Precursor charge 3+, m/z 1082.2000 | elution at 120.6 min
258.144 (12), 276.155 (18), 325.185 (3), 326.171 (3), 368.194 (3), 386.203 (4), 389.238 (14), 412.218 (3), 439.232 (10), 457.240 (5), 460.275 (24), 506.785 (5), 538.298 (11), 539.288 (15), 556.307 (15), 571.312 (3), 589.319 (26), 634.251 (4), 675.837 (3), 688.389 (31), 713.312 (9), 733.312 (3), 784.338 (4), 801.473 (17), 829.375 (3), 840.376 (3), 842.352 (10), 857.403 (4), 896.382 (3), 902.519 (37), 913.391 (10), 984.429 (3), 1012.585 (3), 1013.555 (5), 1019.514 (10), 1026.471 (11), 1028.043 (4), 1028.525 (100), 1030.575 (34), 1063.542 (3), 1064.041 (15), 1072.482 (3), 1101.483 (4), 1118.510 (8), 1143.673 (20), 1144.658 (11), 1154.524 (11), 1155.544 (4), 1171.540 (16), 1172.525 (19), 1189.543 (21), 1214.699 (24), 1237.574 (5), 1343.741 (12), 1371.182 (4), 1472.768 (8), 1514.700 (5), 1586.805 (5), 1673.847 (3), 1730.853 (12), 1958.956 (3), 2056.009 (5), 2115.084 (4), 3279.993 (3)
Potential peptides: {"GLNTAVGDEGGFAPN[+0.9840]LGSNEEALQTIVEAIEK": 0.95}
Protein: Enolase (eno, P37869)
Residues: 197-228
Precursor neutral mass: 3243.578 Da
Residues whose order the peaks leave open: G1-T4, G7-E9, G10-F12, P14-L16, E31-K32
Peak labels: 258.14 y2-H2O, 276.16 y2, 326.17 internal PN[+0.9840]L, 368.19 b4-H2O, 386.20 b4, 389.24 y3, 439.23 b5-H2O, 457.24 b5, 460.28 y4, 506.79 y9-H2O++, 538.30 b6-H2O, 539.29 b6-NH3, 556.31 b6, 571.31 y5-H2O, 589.32 y5, 688.39 y6, 801.47 y7, 840.38 b9-NH3, 857.40 b9, 902.52 y8, 1013.56 y9-NH3, 1019.51 y19-H2O++, 1028.53 y19++, 1030.58 y9, 1064.04 y20++, 1101.48 b12-NH3, 1118.51 b12, 1143.67 y10, 1171.54 b13-H2O, 1172.53 b13-NH3, 1189.54 b13, 1214.70 y11, 1343.74 y12, 1472.77 y13, 1514.70 b16, 1586.81 y14, 1673.85 y15, 1730.85 y16, 2056.01 y19

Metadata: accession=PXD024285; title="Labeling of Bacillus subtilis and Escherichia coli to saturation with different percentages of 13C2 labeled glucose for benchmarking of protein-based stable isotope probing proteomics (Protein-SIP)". Species listed for the study: Escherichia coli and Bacillus subtilis subsp. subtilis 6051-HGW. Recorded for this sample: strain: ATCC 6051; material: cells; medium: Bacillus minimal medium with glucose; treatment: glucose-2-13C labeling; dose: 0% 13C2 glucose (natural abundance). enzyme=trypsin. Measured on Q Exactive Plus (HCD).